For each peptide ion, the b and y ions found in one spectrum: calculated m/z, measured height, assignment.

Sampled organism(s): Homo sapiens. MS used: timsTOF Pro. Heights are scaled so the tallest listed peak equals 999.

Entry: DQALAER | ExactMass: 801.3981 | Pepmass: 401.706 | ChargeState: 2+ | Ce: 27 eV
mass,INTENSITY,Annotation
687.378,685,y6
559.320,828,y5
488.283,609,y4
375.199,885,y3
315.130,999,b3
304.162,714,y2
244.093,514,b2

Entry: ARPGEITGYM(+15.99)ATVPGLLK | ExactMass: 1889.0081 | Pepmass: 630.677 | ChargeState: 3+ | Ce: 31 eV
mass,INTENSITY,Annotation
1092.514,492,b10
945.544,333,y9
945.479,538,b9
798.508,530,y8
783.416,999,y15++
782.416,484,b8
727.471,424,y7
725.394,787,b7
527.355,666,y5

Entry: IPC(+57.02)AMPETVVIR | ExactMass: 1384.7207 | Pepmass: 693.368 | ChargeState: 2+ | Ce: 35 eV
mass,INTENSITY,Annotation
1175.591,251,y10
1015.560,999,y9
944.523,502,y8
813.483,407,y7
587.388,389,y5
573.252,598,b5

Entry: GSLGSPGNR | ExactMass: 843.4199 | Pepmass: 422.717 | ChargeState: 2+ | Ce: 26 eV
mass,INTENSITY,Annotation
700.374,895,y7
587.290,999,y6
530.268,678,y5
499.251,860,b6
443.236,999,y4
346.183,712,y3

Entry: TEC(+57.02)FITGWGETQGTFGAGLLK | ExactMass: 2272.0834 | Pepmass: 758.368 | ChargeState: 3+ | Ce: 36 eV
mass,INTENSITY,Annotation
1278.669,270,y13
1092.605,999,y11
1052.451,559,b9
995.429,315,b8
991.557,315,y10
863.499,657,y9
806.477,276,y8
752.328,394,b6
705.429,545,y7
651.281,624,b5
558.361,401,y6
546.806,927,y11++
538.197,473,b4
501.340,545,y5
430.302,651,y4
391.128,552,b3

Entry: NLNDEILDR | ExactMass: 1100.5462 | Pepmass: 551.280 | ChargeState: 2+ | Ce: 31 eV
mass,INTENSITY,Annotation
987.511,83,y8
874.427,908,y7
760.384,999,y6
699.331,73,b6
645.357,187,y5
586.247,285,b5
516.314,394,y4
457.204,114,b4
403.230,119,y3
342.177,163,b3
290.146,135,y2
228.134,238,b2

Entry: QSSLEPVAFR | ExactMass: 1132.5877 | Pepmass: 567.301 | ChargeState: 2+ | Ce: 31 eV
mass,INTENSITY,Annotation
1005.536,383,y9
918.504,547,y8
831.472,287,y7
718.388,607,y6
589.346,999,y5
393.224,730,y3
322.187,534,y2

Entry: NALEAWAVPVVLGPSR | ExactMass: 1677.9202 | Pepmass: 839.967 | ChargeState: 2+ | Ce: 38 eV
mass,INTENSITY,Annotation
1380.763,38,y13
1251.721,170,y12
1180.684,229,y11
994.604,361,y10
923.567,254,y9
855.436,210,b8
824.499,999,y8
756.367,358,b7
727.446,179,y7
685.330,248,b6
529.309,229,y5
499.251,157,b5
428.214,276,b4
416.225,346,y4
359.204,352,y3
299.171,305,b3

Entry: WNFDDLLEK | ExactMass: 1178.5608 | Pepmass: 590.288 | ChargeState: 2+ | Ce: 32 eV
mass,INTENSITY,Annotation
993.489,544,y8
879.446,999,y7
732.377,904,y6
678.252,284,b5
617.350,312,y5
502.324,587,y4
389.239,649,y3
301.130,355,b2
276.155,616,y2

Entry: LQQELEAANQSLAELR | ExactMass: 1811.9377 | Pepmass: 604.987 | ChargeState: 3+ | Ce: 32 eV
mass,INTENSITY,Annotation
1201.617,354,y11
1072.575,279,y10
930.500,320,y8
883.452,337,b8
816.457,383,y7
812.415,360,b7
741.378,308,b6
688.399,604,y6
612.335,459,b5
601.367,749,y5
499.251,453,b4
488.283,999,y4
417.246,430,y3
288.203,476,y2
242.150,587,b2